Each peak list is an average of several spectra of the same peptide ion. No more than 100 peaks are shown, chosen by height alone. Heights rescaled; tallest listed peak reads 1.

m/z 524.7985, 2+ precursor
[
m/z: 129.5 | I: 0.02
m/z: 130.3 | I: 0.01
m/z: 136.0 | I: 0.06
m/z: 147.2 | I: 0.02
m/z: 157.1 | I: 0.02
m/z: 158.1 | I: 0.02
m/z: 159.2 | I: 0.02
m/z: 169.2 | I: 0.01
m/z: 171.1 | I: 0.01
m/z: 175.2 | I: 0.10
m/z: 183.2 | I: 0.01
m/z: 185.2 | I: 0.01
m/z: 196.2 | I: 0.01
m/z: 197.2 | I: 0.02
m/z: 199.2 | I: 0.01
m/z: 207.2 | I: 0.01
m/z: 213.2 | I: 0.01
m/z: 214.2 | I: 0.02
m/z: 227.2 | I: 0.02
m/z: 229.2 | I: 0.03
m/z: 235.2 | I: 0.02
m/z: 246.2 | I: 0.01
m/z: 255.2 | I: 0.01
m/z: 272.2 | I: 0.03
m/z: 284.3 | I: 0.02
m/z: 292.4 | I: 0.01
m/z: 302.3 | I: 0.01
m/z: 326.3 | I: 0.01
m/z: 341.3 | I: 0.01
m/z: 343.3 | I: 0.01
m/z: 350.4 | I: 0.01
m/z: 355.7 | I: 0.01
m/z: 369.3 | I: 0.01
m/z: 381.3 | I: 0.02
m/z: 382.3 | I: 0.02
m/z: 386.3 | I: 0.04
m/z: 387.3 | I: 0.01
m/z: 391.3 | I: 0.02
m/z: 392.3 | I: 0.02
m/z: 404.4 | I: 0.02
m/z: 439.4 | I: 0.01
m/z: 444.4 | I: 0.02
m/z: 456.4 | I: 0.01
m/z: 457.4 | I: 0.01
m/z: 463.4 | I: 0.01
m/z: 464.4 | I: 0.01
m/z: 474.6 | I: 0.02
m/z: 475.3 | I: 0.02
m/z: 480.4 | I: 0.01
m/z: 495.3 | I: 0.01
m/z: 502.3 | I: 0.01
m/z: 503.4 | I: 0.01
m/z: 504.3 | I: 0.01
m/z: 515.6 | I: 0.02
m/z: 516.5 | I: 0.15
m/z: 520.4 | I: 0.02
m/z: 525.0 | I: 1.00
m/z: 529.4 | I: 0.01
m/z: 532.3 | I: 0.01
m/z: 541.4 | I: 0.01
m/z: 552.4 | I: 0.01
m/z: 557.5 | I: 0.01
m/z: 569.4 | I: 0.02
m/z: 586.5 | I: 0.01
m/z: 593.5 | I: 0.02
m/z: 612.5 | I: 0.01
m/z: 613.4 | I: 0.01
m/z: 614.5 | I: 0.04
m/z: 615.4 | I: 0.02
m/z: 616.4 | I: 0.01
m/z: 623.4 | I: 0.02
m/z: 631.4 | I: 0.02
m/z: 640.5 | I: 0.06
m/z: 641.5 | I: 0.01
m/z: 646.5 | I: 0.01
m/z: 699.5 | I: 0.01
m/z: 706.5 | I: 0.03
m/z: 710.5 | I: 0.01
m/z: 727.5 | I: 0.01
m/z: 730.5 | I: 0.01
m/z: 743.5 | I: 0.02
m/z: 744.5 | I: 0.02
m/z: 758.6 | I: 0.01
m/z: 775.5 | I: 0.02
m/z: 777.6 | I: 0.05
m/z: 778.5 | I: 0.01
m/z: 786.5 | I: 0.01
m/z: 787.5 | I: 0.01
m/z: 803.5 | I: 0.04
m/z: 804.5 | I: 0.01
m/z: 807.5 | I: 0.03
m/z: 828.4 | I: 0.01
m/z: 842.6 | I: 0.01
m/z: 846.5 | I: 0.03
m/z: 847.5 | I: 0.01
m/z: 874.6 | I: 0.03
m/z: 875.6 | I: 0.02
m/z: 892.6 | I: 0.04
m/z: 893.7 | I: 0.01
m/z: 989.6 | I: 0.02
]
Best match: RDALLAYAR
Probability correct: 99%
Modified residues: none
Formula: C46H77N15O13
Monoisotopic mass: 1047.5825 Da
Bonds covered: 8 of 8
Fragment ions: immonium Y (136.0), y1 (175.2), y2 (246.2), b2-NH3 (255.2), b2 (272.2), b3-NH3 (326.3), b3 (343.3), y3-H2O (391.3), b4-NH3 (439.4), b4 (456.4), y4 (480.4), a5 (541.4), b5-NH3 (552.4), b5 (569.4), y5 (593.5), a6 (612.5), b6-NH3 (623.4), b6 (640.5), b6 iso1 (641.5), y6 (706.5), a7 (775.5), y7 (777.6), y7 iso1 (778.5), b7-NH3 (786.5), b7 (803.5), b7 iso1 (804.5), b8 (874.6), y8 (892.6), y8 iso1 (893.7)

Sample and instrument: The sample was taken from Zea mays. Fragmentation method: HCD. Fragment masses are of low resolution, good to about 0.5 m/z.